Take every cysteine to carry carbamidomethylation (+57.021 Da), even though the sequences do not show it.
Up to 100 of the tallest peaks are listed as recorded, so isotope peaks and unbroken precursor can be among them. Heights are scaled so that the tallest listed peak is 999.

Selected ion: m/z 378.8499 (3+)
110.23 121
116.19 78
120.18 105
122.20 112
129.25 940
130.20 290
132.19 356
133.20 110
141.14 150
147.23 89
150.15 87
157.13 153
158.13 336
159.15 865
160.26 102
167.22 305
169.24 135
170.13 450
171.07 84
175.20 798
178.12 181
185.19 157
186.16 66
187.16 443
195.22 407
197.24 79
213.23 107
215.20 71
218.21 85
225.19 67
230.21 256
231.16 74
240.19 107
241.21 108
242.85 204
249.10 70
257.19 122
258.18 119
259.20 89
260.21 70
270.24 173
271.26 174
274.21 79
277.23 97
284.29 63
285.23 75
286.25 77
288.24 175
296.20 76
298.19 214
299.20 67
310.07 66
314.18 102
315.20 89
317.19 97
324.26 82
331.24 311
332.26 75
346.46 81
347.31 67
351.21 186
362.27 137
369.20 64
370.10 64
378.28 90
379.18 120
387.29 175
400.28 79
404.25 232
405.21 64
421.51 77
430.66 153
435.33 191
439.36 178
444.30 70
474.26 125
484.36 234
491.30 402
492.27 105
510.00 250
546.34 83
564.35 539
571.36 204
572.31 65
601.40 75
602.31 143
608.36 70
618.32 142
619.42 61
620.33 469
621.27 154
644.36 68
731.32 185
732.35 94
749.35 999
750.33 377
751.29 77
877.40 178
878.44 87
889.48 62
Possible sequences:
1) AWKEECGVR	0.99
Mods: only the fixed ones; Chemical formula: C48H75N15O15S; Precursor error: -0.8 ppm; Cleavages seen: 7 of 8; Species: Escherichia coli; Neutral mass: 1133.528 Da; Order not fixed by the main ion series: A1-W2
Annotated peaks:
- y1-18, 157.13
- y1-17, 158.13
- W immonium, 159.15
- y1, 175.20
- a2, 230.21
- b2-18, 240.19
- y2-17, 257.19
- y2, 274.21
- y3, 331.24
- b3-17, 369.20
- y7(2+), 439.36
- y4, 491.30
- y4+i, 492.27
- y5, 620.33
- y5+i, 621.27
- b5, 644.36
- y6, 749.35
- y6+i, 750.33
- y7, 877.40
- y7+i, 878.44

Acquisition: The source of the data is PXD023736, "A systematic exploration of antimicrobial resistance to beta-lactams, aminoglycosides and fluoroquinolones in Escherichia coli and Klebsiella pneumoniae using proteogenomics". The sample material stems from Escherichia coli. Experimental condition: material: cell pellet; medium: Mueller-Hinton II broth; time: overnight culture. enzyme=trypsin. Which instrument and fragmentation? Orbitrap Fusion Lumos and HCD. Fragment m/z values are accurate only to about 0.5.